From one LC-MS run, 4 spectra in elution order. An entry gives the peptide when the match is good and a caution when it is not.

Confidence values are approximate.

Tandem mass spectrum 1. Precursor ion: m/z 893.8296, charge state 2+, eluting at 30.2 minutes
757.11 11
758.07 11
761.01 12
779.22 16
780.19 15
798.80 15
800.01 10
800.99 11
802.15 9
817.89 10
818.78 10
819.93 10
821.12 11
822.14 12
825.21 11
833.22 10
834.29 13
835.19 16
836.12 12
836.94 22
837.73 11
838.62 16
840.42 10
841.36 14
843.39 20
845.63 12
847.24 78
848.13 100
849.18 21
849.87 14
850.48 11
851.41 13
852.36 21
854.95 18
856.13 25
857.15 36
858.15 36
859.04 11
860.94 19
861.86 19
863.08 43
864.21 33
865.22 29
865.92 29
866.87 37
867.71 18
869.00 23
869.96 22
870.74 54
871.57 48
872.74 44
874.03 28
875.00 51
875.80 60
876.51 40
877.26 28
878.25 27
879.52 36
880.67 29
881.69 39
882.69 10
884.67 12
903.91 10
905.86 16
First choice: no confident match
Neutral mass: 1785.645 Da

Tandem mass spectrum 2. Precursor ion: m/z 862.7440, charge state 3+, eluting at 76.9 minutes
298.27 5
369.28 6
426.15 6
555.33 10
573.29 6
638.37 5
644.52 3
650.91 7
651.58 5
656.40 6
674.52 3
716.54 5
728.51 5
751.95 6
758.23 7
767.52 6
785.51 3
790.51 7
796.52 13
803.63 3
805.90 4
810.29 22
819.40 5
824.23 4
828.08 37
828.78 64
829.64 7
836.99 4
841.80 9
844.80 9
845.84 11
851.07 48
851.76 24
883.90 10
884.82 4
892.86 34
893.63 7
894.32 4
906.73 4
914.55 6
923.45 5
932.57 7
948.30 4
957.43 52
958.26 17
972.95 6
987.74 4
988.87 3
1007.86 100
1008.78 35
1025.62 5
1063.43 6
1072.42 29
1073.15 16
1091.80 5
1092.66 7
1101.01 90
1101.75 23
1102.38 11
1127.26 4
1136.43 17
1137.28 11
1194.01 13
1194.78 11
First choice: EADAGETEEPGAEGAGKGEEVVVVEK
How sure: confident, 99%
Mass error: +4.7 ppm
Species: Homo sapiens
Neutral mass: 2585.210 Da
Fragment ions:
426.15	b_5-H2O
555.33	y_5-H2O or b_6-H2O
650.91	y_13(2+)
828.08	y_17(2+)
828.78	b_18(2+)
892.86	y_18(2+)
957.43	y_19(2+)
1007.86	y_20(2+) or b_21(2+)
1072.42	y_21(2+)
1101.01	y_22(2+)
1136.43	y_23(2+)
1194.01	y_24(2+)

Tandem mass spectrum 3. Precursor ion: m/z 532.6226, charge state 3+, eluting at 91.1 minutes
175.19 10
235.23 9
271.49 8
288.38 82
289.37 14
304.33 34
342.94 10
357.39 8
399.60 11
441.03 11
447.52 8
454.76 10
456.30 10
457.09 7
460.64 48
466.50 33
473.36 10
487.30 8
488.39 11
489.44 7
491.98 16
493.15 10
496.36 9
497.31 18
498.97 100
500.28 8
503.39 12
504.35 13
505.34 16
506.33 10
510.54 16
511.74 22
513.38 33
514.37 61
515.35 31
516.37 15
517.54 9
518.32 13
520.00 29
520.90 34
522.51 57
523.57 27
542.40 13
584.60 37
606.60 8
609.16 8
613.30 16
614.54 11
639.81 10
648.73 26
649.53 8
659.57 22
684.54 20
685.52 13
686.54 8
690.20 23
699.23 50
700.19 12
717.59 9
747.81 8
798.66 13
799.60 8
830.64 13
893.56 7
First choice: APSATEGALTRTPAPR
How sure: fairly confident, 90%
Mass error: +2.0 ppm
Species: Homo sapiens
Neutral mass: 1594.846 Da
Fragment ions:
175.19	y_1
456.30	y_8(2+)
491.98	y_9(2+)
584.60	y_11(2+)
893.56	y_8-H2O

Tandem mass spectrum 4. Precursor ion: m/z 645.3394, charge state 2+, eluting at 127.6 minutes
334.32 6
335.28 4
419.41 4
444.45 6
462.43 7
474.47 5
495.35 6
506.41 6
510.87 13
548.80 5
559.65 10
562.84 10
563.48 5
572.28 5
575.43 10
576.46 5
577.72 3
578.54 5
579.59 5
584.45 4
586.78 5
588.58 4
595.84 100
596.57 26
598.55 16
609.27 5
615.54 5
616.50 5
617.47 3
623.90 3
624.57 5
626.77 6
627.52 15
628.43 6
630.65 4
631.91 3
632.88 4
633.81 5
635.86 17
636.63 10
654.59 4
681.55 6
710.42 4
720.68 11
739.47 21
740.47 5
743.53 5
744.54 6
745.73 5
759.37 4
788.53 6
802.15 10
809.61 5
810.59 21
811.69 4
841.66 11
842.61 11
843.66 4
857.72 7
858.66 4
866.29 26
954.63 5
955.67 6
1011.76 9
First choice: FIWHPFSIDK
How sure: fairly confident, 90%
Mass error: +2.9 ppm
Species: Homo sapiens
Neutral mass: 1288.664 Da
Fragment ions:
462.43	y_4
562.84	y_9-H2O(2+)
609.27	y_5
810.59	b_6-H2O
811.69	b_6-H2O isotope

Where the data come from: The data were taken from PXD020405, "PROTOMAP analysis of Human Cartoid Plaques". Species sampled: Homo sapiens. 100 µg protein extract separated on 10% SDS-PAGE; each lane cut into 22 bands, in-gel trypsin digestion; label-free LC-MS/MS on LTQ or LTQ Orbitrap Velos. Sample details: material: carotid atherosclerotic plaque tissue; clinical group: carotid atherosclerosis; method: SDS-PAGE in-gel tryptic digest, label-free LC-MS/MS; fraction: gel band 2. Digested with trypsin. Fragmentation used: CID. Low-resolution MS/MS; allow 0.5 m/z on fragment masses.